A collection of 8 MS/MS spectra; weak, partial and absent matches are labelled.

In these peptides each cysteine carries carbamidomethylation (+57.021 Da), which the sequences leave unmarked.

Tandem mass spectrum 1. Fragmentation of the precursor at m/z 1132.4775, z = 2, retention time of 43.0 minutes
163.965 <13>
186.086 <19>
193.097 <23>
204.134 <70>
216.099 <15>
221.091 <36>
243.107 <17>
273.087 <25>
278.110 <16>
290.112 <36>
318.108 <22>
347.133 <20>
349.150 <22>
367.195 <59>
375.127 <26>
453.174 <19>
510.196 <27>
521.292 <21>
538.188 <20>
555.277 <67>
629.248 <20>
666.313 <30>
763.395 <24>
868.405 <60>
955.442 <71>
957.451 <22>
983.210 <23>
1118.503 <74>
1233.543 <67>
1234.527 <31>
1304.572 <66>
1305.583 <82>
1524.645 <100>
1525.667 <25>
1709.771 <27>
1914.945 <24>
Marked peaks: 186.086 (internal-GQ) | 193.097 (internal-YG-CO) | 204.134 (y2) | 216.099 (internal-QS) | 221.091 (internal-YG) | 243.107 (internal-GQG) | 278.110 (internal-NY) | 318.108 (b3-NH3) | 349.150 (internal-YGQ) | 367.195 (y3) | 375.127 (b4-NH3) | 538.188 (b5-NH3) | 555.277 (y5) | 666.313 (y6-NH3) | 868.405 (y8) | 955.442 (y9) | 1118.503 (y10) | 1233.543 (y11) | 1304.572 (y12) | 1305.583 (y12 13C) | 1524.645 (y14)
Proposed sequence: GNYGYGQGYADYSGQQSTYGK, 0.98
Mods: none | Chemical formula: C99H134N26O36 | Cleavages seen: 9 of 20 | From protein: Heterogeneous nuclear ribonucleoprotein D-like (HNRNPDL, O14979)

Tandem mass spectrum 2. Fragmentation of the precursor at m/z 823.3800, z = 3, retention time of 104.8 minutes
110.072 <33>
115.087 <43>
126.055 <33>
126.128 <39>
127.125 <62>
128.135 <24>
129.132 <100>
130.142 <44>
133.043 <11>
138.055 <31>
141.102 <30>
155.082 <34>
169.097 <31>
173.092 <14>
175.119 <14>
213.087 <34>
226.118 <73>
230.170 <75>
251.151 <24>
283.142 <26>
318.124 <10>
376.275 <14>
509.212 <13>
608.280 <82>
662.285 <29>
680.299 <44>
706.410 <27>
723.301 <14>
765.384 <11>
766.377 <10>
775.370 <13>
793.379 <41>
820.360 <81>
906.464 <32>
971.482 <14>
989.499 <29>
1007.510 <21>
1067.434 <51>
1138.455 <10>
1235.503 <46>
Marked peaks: 110.072 (imm H) | 133.043 (imm C(cam)) | 141.102 (internal-PA-CO) | 169.097 (internal-PA) | 173.092 (a2) | 175.119 (y1) | 213.087 (internal-PD) | 226.118 (internal-PQ) | 251.151 (internal-HL) | 318.124 (y2-NH3) | 509.212 (y4) | 608.280 (y5) | 662.285 (b7-H2O) | 680.299 (b7) | 723.301 (y6) | 765.384 (a8) | 775.370 (b8-H2O) | 793.379 (b8) | 820.360 (y7) | 906.464 (b9) | 989.499 (b10-H2O) | 1007.510 (b10) | 1138.455 (y10) | 1235.503 (y11)
Proposed sequence: EAEGGVHLLTPQPASCPDVSSCR isolated at M+1, 0.60; else EAEGGVHLLTPQ[+0.9840]PASCPDVSSCR, 0.30
From protein: Mucin-5B (MUC5B, Q9HC84)

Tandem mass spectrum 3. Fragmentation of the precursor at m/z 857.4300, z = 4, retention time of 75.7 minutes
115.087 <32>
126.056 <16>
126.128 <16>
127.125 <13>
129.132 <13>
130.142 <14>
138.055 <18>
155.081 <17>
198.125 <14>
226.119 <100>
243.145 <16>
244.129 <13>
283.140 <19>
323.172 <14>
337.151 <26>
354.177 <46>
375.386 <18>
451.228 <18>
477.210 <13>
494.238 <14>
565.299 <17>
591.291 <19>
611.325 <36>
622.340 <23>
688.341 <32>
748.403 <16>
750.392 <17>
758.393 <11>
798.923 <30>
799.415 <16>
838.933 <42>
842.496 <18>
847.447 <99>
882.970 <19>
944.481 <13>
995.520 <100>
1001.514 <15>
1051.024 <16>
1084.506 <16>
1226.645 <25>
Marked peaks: 155.081 (internal-GP) | 198.125 (internal-PQ-CO) | 226.119 (internal-PQ) | 283.140 (internal-PQG) | 323.172 (internal-PPQ) | 354.177 (internal-PQQ) | 451.228 (internal-PQQP) | 477.210 (b5-NH3) | 494.238 (b5) | 565.299 (y17+++) | 591.291 (b6) | 611.325 (y6) | 622.340 (y12++) | 688.341 (b7) | 750.392 (y15++) | 798.923 (y16++) | 838.933 (y17-NH3++) | 847.447 (y17++) | 882.970 (y18++) | 995.520 (y20++) | 1001.514 (y10-NH3) | 1051.024 (y21-NH3++) | 1084.506 (b12) | 1226.645 (y12-NH3)
Proposed sequence: NPQGPPPPAGGNPQQPQAPPAGQPQGPPRPPQGGR, 0.90
Mods: none | Chemical formula: C148H228N50O45 | Cleavages seen: 11 of 34

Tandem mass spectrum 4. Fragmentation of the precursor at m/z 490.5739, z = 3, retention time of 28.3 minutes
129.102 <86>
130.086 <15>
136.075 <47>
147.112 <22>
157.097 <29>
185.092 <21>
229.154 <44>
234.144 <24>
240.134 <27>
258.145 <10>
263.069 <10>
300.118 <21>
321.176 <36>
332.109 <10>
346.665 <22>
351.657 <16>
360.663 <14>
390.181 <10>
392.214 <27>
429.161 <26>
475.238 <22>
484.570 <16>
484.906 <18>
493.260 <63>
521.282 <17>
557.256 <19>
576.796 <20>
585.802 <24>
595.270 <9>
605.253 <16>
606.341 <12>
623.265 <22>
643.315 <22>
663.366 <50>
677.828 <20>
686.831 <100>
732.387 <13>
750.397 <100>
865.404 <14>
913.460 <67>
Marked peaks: 129.102 (y1-H2O) | 130.086 (y1-NH3) | 136.075 (imm Y) | 147.112 (y1) | 157.097 (a2) | 185.092 (b2) | 234.144 (y2) | 240.134 (internal-EK-H2O) | 258.145 (internal-EK) | 300.118 (b3) | 321.176 (y3) | 332.109 (internal-SDE) | 351.657 (b6-H2O++) | 360.663 (b6++) | 392.214 (y4) | 429.161 (b4) | 484.570 (parent-H2O+++) | 484.906 (parent-H2O+++ 13C) | 493.260 (y5) | 521.282 (y10++) | 557.256 (b5) | 576.796 (y11-H2O++) | 585.802 (y11++) | 606.341 (y6) | 643.315 (y12++) | 663.366 (y7) | 677.828 (y13-H2O++) | 686.831 (y13++) | 732.387 (y8-H2O) | 750.397 (y8) | 913.460 (y9)
Proposed sequence: PSDEKYSGLTASSK, 0.99
Mods: none | Chemical formula: C62H100N16O25 | Cleavages seen: 13 of 13 | From protein: Uncharacterized protein KIAA1143 (KIAA1143, Q96AT1)

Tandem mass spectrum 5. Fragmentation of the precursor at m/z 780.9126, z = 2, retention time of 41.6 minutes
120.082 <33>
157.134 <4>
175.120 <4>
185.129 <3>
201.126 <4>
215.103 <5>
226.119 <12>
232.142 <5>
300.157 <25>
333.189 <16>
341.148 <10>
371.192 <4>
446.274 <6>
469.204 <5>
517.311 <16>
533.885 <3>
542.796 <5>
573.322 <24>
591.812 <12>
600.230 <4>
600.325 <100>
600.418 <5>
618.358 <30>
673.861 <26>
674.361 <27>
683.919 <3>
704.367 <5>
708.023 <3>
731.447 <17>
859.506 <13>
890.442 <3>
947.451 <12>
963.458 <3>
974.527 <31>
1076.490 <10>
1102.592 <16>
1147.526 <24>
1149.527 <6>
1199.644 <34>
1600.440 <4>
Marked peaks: 120.082 (imm F) | 157.134 (internal-AL-CO) | 175.120 (y1) | 185.129 (internal-AL) | 215.103 (b2) | 226.119 (internal-PQ) | 232.142 (y2) | 333.189 (y3) | 341.148 (internal-PQD) | 446.274 (y4) | 469.204 (internal-PQDQ) | 517.311 (y5) | 542.796 (y10-H2O++) | 591.812 (y11-NH3++) | 600.325 (y11++) | 618.358 (y6) | 673.861 (y12++) | 674.361 (y12++ 13C) | 731.447 (y7) | 859.506 (y8) | 974.527 (y9) | 1102.592 (y10) | 1199.644 (y11)
Proposed sequence: VDFPQDQLTALTGR, 0.90
Mods: none | Chemical formula: C68H109N19O23 | Cleavages seen: 12 of 13

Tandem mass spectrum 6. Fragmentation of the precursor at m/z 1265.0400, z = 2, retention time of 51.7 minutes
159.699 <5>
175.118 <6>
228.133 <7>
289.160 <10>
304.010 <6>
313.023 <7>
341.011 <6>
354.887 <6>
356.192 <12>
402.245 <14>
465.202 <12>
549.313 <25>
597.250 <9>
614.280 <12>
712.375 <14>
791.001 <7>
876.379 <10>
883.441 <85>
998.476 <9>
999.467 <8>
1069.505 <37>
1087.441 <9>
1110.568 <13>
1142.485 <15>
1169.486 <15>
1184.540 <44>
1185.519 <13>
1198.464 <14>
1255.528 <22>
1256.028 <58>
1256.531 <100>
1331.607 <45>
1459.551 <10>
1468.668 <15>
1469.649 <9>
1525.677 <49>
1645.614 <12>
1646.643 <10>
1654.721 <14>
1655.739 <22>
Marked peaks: 175.118 (y1) | 228.133 (b2) | 289.160 (y2) | 356.192 (b3) | 402.245 (y3) | 549.313 (y4) | 597.250 (b5-NH3) | 614.280 (b5) | 712.375 (y5) | 883.441 (y7) | 998.476 (y8) | 1069.505 (y9) | 1184.540 (y10) | 1255.528 (parent-H2O++) | 1256.028 (parent-NH3++) | 1256.531 (parent-NH3++ 13C) | 1331.607 (y11) | 1468.668 (y12) | 1525.677 (y13) | 1654.721 (y14) | 1655.739 (y14 13C)
Proposed sequence: NLQEEMEEGHFDADGNYFLNR isolated at M+1, 0.90
Mods: none | Chemical formula: C108H154N30O39S | Cleavages seen: 16 of 20 | From protein: CD2 antigen cytoplasmic tail-binding protein 2 (CD2BP2, O95400)

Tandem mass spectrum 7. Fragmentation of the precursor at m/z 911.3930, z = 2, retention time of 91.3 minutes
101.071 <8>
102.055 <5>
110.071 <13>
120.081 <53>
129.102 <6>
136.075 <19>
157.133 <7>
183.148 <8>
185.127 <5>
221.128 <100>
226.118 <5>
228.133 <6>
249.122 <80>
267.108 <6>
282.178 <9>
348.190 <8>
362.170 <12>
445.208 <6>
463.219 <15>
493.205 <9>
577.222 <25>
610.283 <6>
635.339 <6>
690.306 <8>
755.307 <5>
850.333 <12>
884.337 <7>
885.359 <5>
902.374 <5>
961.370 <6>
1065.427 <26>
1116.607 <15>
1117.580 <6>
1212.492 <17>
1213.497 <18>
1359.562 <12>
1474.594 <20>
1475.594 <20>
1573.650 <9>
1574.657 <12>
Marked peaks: 101.071 (imm Q) | 102.055 (imm E) | 110.071 (imm H) | 120.081 (imm F) | 136.075 (imm Y) | 221.128 (a2) | 249.122 (b2) | 267.108 (internal-HE) | 348.190 (b3) | 362.170 (internal-FVD) | 445.208 (b4-H2O) | 463.219 (b4) | 577.222 (y4) | 610.283 (b5) | 690.306 (y5) | 850.333 (y6) | 961.370 (y7-NH3) | 1065.427 (y8) | 1212.492 (y9) | 1213.497 (y9 13C) | 1359.562 (y10) | 1474.594 (y11) | 1475.594 (y11 13C) | 1573.650 (y12) | 1574.657 (y12 13C)
Proposed sequence: TFVDFFSQCLHEEY, 0.99
Mods: only the fixed ones | Chemical formula: C84H112N18O26S | Cleavages seen: 8 of 13 | From protein: Very-long-chain 3-oxoacyl-CoA reductase (HSD17B12, Q53GQ0)

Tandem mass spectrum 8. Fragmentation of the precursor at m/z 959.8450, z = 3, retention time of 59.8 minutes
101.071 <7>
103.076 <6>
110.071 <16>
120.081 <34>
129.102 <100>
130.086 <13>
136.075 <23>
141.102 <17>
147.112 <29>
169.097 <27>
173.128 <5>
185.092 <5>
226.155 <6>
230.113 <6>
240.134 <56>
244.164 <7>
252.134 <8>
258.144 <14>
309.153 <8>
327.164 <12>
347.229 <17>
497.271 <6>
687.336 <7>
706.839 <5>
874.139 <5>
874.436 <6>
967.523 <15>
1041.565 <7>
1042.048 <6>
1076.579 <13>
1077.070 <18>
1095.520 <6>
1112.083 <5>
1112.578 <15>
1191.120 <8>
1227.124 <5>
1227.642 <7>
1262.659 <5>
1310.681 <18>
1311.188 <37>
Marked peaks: 101.071 (imm Q) | 120.081 (imm F) | 129.102 (y1-H2O) | 130.086 (y1-NH3) | 147.112 (y1) | 169.097 (b3-H2O++) | 185.092 (internal-PS) | 230.113 (internal-AAS) | 240.134 (b2-H2O) | 258.144 (b2) | 327.164 (internal-PAAS) | 347.229 (y3) | 497.271 (b5) | 967.523 (y17++) | 1076.579 (y19++) | 1112.083 (y20++) | 1191.120 (y22++) | 1310.681 (y25++) | 1311.188 (y25++ 13C)
Proposed sequence: KEPAASAAAFPSQRTSWGFLQSLVSIK, 0.90
Mods: none | Chemical formula: C131H205N35O38 | Cleavages seen: 7 of 26 | From protein: Zinc finger protein 281 (ZNF281, Q9Y2X9)

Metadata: The sample comes from Homo sapiens. Fragmentation by HCD.